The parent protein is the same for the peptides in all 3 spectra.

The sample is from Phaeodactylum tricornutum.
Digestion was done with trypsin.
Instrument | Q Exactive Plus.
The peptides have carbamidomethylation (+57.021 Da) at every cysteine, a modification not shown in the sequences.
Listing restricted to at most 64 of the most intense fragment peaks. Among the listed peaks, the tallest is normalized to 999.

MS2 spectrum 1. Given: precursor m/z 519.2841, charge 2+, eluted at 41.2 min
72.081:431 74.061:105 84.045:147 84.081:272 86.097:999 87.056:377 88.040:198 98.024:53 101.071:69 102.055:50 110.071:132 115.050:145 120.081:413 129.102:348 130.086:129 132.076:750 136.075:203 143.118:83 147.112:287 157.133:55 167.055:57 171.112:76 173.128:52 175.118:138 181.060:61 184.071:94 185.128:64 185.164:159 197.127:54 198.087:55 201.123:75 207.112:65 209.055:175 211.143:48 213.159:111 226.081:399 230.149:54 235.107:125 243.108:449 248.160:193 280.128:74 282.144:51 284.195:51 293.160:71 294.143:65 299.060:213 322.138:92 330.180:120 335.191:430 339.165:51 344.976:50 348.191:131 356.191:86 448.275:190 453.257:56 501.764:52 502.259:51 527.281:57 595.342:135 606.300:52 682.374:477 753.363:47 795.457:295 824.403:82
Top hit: NQLSFLSTK
Probability: 99%
Close rivals: n/a
Annotation:
72.081 431 none
74.061 105 imm T
84.045 147 imm Q-NH3
84.081 272 imm K-NH3
86.097 999 imm L/I
87.056 377 a1
88.040 198 none
98.024 53 none
101.071 69 imm Q
102.055 50 none
110.071 132 none
115.050 145 none
120.081 413 imm F
129.102 348 y1-H2O
130.086 129 y1-NH3
132.076 750 none
136.075 203 none
143.118 83 none
147.112 287 y1
157.133 55 none
167.055 57 none
171.112 76 none
173.128 52 int. LS-CO
175.118 138 none
181.060 61 none
184.071 94 none
185.128 64 none
185.164 159 none
197.127 54 none
198.087 55 none
201.123 75 int. LS
207.112 65 int. SF-CO
209.055 175 none
211.143 48 none
213.159 111 none
226.081 399 b2-NH3
230.149 54 y2-H2O
235.107 125 int. SF
243.108 449 b2
248.160 193 y2
280.128 74 none
282.144 51 none
284.195 51 none
293.160 71 none
294.143 65 none
299.060 213 none
322.138 92 none
330.180 120 int. LSF-H2O
335.191 430 y3
339.165 51 b3-NH3
344.976 50 none
348.191 131 int. LSF
356.191 86 b3
448.275 190 y4
453.257 56 y8-H2O 2+
501.764 52 none
502.259 51 none
527.281 57 none
595.342 135 y5
606.300 52 none
682.374 477 y6
753.363 47 none
795.457 295 y7
824.403 82 none

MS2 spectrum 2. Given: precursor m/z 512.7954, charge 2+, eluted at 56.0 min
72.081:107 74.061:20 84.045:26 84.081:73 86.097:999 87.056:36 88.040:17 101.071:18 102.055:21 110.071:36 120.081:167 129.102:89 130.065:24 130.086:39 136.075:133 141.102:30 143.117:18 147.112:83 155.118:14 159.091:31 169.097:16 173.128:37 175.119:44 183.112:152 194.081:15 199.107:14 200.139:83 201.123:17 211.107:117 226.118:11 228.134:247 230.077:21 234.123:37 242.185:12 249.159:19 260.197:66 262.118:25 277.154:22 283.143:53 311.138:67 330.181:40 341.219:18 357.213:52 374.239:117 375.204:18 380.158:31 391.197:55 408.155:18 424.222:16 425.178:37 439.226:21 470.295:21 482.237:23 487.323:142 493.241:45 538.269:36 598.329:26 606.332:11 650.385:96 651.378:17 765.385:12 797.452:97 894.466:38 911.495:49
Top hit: LNFYLNLK
Probability: 99%
Close rivals: n/a
Annotation:
72.081 107 none
74.061 20 none
84.045 26 none
84.081 73 imm K-NH3
86.097 999 imm L/I
87.056 36 imm N
88.040 17 none
101.071 18 none
102.055 21 none
110.071 36 none
120.081 167 imm F
129.102 89 y1-H2O
130.065 24 none
130.086 39 y1-NH3
136.075 133 imm Y
141.102 30 none
143.117 18 none
147.112 83 y1
155.118 14 none
159.091 31 none
169.097 16 none
173.128 37 none
175.119 44 none
183.112 152 none
194.081 15 none
199.107 14 none
200.139 83 a2
201.123 17 none
211.107 117 b2-NH3
226.118 11 none
228.134 247 b2
230.077 21 none
234.123 37 int. NF-CO
242.185 12 y2-H2O
249.159 19 int. YL-CO
260.197 66 y2
262.118 25 int. NF
277.154 22 int. YL
283.143 53 int. FY-CO
311.138 67 int. FY
330.181 40 none
341.219 18 int. LNL
357.213 52 y3-NH3
374.239 117 y3
375.204 18 b3
380.158 31 none
391.197 55 int. YLN
408.155 18 none
424.222 16 int. FYL
425.178 37 int. NFY
439.226 21 none
470.295 21 y4-NH3
482.237 23 none
487.323 142 y4
493.241 45 none
538.269 36 b4
598.329 26 none
606.332 11 none
650.385 96 y5
651.378 17 none
765.385 12 b6
797.452 97 y6
894.466 38 y7-NH3
911.495 49 y7

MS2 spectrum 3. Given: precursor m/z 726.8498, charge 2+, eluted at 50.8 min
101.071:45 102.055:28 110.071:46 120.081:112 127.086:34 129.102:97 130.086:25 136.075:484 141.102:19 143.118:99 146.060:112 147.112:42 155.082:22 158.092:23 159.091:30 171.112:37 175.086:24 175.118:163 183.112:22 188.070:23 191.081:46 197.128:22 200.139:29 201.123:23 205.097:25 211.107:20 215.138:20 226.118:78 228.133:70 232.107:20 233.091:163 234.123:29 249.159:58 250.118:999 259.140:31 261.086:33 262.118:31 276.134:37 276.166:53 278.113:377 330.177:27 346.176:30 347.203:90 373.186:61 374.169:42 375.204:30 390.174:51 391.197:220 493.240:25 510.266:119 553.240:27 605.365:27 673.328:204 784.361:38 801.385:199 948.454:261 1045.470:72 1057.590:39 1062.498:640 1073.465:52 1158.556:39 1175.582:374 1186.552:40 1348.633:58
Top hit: NYINFQYYATR
Probability: 99%
Close rivals: n/a
Annotation:
101.071 45 imm Q
102.055 28 none
110.071 46 none
120.081 112 imm F
127.086 34 none
129.102 97 none
130.086 25 none
136.075 484 imm Y
141.102 19 none
143.118 99 none
146.060 112 none
147.112 42 none
155.082 22 none
158.092 23 y1-NH3
159.091 30 none
171.112 37 none
175.086 24 none
175.118 163 y1
183.112 22 none
188.070 23 none
191.081 46 none
197.128 22 none
200.139 29 int. IN-CO
201.123 23 none
205.097 25 none
211.107 20 none
215.138 20 none
226.118 78 none
228.133 70 int. IN
232.107 20 none
233.091 163 none
234.123 29 int. NF-CO
249.159 58 none
250.118 999 a2
259.140 31 y2-NH3
261.086 33 b2-NH3
262.118 31 int. NF
276.134 37 int. FQ
276.166 53 y2
278.113 377 b2
330.177 27 y3-NH3
346.176 30 none
347.203 90 y3
373.186 61 b3-H2O
374.169 42 b3-NH3
375.204 30 int. INF
390.174 51 int. NFQ
391.197 220 b3
493.240 25 y4-NH3
510.266 119 y4
553.240 27 int. NFQY
605.365 27 none
673.328 204 y5
784.361 38 y6-NH3
801.385 199 y6
948.454 261 y7
1045.470 72 y8-NH3
1057.590 39 none
1062.498 640 y8
1073.465 52 none
1158.556 39 y9-NH3
1175.582 374 y9
1186.552 40 none
1348.633 58 none

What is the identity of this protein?
NADH dehydrogenase subunit 11 (nad11-b, F1DGQ3).

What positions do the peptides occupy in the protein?
NQLSFLSTK (424-432), NYINFQYYATR (449-459), LNFYLNLK (464-471).

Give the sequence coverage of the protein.
covered=28; length=533 residues; coverage=5%